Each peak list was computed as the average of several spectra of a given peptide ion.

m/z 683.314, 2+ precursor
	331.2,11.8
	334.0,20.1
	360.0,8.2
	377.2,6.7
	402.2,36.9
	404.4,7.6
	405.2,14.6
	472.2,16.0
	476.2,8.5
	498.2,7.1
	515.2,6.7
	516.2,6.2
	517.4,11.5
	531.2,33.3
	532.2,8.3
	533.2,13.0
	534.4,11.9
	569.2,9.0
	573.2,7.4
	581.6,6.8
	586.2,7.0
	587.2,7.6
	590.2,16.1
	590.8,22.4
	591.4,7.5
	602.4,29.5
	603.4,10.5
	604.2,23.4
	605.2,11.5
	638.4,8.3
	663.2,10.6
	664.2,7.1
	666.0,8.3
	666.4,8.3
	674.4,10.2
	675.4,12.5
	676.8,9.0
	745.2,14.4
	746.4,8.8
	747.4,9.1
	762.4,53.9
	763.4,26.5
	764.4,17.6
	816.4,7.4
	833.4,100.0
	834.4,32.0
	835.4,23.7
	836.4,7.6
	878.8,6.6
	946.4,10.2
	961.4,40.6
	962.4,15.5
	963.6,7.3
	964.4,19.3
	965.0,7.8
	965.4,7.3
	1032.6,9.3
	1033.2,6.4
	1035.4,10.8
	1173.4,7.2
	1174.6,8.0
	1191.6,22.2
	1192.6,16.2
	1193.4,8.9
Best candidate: ADFAQAC[Carbamidomethyl]AEAGVR
Confidence in the match: high, 99%
Competing matches: n/a
Mods: carbamidomethylation on C7
Molecular formula: C56H88N18O20S
Calculated mass: 1364.6143 Da
Cleavages seen: 10 of 12
Order taken from the database: A1-D2, G11-V12
Assignments: 331.2 y3; 334.0 b3; 377.2 a4; 402.2 y4; 405.2 b4; 515.2 b5-H2O; 531.2 y5; 532.2 y5 isotope; 533.2 b5; 586.2 b6-H2O; 587.2 b6-NH3; 590.2 y11(2+); 602.4 y6; 603.4 y6 isotope; 604.2 b6; 605.2 b6 isotope; 674.4 p-H2O(2+); 747.4 b7-NH3; 762.4 y7; 763.4 y7 isotope; 816.4 y8-NH3; 833.4 y8; 834.4 y8 isotope; 946.4 b9-H2O; 961.4 y9; 962.4 y9 isotope; 964.4 b9; 1032.6 y10; 1035.4 b10; 1173.4 b12-H2O; 1174.6 b12-NH3; 1191.6 b12; 1192.6 b12 isotope

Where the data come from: Sample: Danio rerio. Precursors were fragmented using CID. MS2 resolution: low (0.5 m/z tolerance).